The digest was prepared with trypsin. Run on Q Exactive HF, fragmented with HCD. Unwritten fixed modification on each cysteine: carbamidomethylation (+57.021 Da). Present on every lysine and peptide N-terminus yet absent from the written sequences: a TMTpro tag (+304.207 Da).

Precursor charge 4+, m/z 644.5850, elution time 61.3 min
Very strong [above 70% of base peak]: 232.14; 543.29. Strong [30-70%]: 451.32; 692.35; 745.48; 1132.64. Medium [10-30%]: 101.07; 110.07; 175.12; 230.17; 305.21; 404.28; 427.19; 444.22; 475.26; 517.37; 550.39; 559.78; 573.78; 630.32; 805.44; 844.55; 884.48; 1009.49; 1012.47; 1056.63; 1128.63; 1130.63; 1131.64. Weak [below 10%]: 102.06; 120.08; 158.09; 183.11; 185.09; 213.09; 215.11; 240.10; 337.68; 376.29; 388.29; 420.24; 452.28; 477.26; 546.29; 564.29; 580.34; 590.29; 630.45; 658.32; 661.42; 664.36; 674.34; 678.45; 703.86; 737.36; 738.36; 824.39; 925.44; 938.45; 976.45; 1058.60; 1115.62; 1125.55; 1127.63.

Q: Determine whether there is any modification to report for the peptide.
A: The answer is no.

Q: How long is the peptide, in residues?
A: Residues: 16.

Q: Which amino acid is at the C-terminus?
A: Lysine, i.e. K.

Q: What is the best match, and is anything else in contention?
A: FQQDDAHIFCTTEQVK
Confidence in the match: confident, 99%

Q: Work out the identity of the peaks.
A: 101.07: imm(Q); 102.06: imm(E); 110.07: imm(H); 120.08: imm(F); 305.21: cleaved tag; 451.32: y1; 452.28: b1; 550.39: y2; 573.78: b7^2+; 580.34: b2; 630.32: b8^2+; 661.42: y3-NH3; 678.45: y3; 703.86: b9^2+; 938.45: b5; 1009.49: b6
Likely interfering peptide: DGSQLLSTSFDQTAR [z=3] - 175.12: y1; 475.26: y4; 477.26: b2; 564.29: b3; 590.29: y5; 692.35: b4; 737.36: y6; 805.44: b5; 824.39: y7; 925.44: y8; 1012.47: y9; 1125.55: y10